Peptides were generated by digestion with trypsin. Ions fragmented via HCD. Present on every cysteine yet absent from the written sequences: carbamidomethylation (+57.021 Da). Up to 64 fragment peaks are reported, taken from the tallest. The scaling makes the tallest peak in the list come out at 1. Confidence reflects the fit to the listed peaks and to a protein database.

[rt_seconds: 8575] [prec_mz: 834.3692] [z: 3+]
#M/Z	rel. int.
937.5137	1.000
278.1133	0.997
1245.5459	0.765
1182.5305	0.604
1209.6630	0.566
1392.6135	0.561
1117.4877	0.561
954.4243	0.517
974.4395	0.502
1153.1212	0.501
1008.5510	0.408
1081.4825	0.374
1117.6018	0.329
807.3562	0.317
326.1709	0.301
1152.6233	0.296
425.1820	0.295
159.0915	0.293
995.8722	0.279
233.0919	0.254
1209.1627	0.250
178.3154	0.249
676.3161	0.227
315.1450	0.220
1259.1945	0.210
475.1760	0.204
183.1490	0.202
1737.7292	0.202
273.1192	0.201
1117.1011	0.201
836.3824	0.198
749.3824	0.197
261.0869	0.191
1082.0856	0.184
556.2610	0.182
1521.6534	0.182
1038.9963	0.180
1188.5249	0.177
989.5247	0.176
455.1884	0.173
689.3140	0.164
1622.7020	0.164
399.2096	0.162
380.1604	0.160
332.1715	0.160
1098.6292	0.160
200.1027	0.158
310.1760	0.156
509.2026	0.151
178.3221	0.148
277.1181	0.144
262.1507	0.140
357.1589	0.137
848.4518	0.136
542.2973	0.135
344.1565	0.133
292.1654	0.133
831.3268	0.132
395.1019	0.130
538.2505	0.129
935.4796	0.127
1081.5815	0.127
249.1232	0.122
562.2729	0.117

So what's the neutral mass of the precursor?
2500.086 Da, obtained as 3 × (m/z − 1.00728).

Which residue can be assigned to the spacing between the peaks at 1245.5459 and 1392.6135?
Peak-to-peak difference 147.0676; matches phenylalanine (F), residue mass 147.0684.

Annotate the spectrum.
  278.1133 b2
  1245.5459 y10
  1392.6135 y11
  1117.4877 y8
  954.4243 y7
  974.4395 y16++
  807.3562 y6
  326.1709 internal-PLD
  425.1820 b3
  676.3161 y5
  1737.7292 y14
  261.0869 b2-NH3
  556.2610 internal-PLDTE
  1521.6534 y12
  1188.5249 y9
  1622.7020 y13
  399.2096 y3
  262.1507 y2
  562.2729 y4

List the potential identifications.
YNFEPLDTEFGAYFMNYHSR
Match confidence: 99%
Could also be: none

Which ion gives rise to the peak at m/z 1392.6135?
The ion observed at m/z 1392.6135 is y11. It represents the last 11 residues (FGAYFMNYHSR), charge 1+.

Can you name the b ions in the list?
b2 and b3.

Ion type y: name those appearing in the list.
y2, y3, y4, y5, y6, y7, y8, y9, y10, y11, y12, y13, y14 and y16.

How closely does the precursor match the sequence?
Referenced to the computed m/z of 834.3671, the error is +2.5 ppm.